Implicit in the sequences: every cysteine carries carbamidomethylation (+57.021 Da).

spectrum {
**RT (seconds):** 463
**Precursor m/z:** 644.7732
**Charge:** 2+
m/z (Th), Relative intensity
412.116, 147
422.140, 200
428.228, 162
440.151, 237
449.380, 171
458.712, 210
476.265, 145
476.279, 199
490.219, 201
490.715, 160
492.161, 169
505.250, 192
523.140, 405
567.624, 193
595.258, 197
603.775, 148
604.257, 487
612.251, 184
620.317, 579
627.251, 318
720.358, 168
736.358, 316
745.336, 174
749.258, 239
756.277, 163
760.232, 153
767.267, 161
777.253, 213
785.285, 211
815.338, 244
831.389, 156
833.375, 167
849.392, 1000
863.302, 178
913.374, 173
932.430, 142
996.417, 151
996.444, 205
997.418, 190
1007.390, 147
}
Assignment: EYM[Oxidation]NDGSLSEK
Match confidence: highly likely, 90%
Modified residues: oxidation on M3
Chemical formula: C52H81N13O23S
Monoisotopic mass: 1287.5289 Da
Precursor error: +2.3 ppm
Explained intensity: 22%
Bond coverage: 4 of 10
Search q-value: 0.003
Precursor neutral mass: 1287.532 Da
Order taken from the database: E1-Y2, N4-D5, G6-S7, L8-K11
Annotated peaks: 849.392 = y8; 620.317 = y6; 997.418 = y9 13C; 996.417 = y9; 476.265 = y4

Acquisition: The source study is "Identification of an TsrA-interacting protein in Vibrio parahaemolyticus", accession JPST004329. Recorded for this sample: organism: Vibrio parahaemolyticus; strain: RIMD2210633. The protein sample was treated with trypsin for digestion.